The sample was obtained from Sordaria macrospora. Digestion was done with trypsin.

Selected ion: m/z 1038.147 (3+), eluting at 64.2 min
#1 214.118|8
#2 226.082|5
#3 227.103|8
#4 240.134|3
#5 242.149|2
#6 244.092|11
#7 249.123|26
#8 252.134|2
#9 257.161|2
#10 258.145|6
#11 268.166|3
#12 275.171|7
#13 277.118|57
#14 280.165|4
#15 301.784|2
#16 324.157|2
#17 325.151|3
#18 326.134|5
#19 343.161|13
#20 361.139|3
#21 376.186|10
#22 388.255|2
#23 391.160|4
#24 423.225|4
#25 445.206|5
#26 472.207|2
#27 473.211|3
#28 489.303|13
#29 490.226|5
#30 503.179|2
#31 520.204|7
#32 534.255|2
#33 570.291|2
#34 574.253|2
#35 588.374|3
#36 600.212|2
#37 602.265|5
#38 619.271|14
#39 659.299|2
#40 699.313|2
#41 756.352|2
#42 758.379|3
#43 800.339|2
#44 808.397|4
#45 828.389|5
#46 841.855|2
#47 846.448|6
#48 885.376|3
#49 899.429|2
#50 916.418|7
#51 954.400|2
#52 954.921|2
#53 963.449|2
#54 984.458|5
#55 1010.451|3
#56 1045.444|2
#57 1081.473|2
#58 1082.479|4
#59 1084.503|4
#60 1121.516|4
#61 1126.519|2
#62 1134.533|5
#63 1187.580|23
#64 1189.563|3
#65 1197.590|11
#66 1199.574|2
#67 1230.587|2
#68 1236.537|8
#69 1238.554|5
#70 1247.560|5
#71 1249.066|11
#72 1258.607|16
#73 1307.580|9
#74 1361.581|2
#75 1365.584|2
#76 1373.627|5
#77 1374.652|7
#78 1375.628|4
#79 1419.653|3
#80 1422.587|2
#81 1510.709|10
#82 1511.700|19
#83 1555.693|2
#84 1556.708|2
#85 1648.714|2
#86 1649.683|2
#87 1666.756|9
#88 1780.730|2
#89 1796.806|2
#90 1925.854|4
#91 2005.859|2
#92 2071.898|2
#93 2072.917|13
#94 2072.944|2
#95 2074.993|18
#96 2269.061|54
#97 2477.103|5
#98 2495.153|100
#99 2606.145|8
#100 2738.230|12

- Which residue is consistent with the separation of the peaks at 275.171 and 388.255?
  It works out to 113.084, which fits leucine or isoleucine (L/I) (residue mass 113.084).

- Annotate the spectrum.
  y2+ +QK (275.17), y3+ +L (388.26), y4+ +T (489.30), y5+ +V (588.37), y7+ +EE (846.45), y10+ +PED (1187.58), y11+ +A (1258.61), y12+ +D (1373.63), y13+ +H (1510.71), y20++ (1134.53), b2+ +FE (277.12), b3+ +V (376.19), b4+ +N (490.23), b5+ +E (619.27), b17+ (1925.85), b25++ (1419.65), y2-H2O+ (257.16), y2-NH3+ (258.15), y22-NH3+ (2477.10), b4-NH3+ (473.21), b17-NH3++ (954.92), b18-NH3+ (2005.86), b23-H2O+ (2606.15), a2+ (249.12), prec++ (1556.71), int(PEP) (324.16), int(EVN-H2O) (325.15), int(EVN) (343.16), int(PEPV) (423.23), int(EVNE) (472.21), int(PEPVF) (570.29), int(PEDEE) (600.21), int(PVFEEG) (659.30)

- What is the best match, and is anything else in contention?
  1. FEVNEPEPVFEEGVHDAPEDEEVTLQK [very strong]

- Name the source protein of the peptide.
  Hyaluronan/mRNA-binding protein domain-containing protein (SMACR_05573, A0A8S8ZAA4), residues 92 to 118.

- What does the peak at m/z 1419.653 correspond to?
  The peak at m/z 1419.653 is the ion b25++, which here means the first 25 residues (FEVNEPEPVFEEGVHDAPEDEEVTL), charge 2+.

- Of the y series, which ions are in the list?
  y2, y3, y4, y5, y7, y10, y11, y12, y13 and y20.

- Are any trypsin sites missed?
  No missed sites.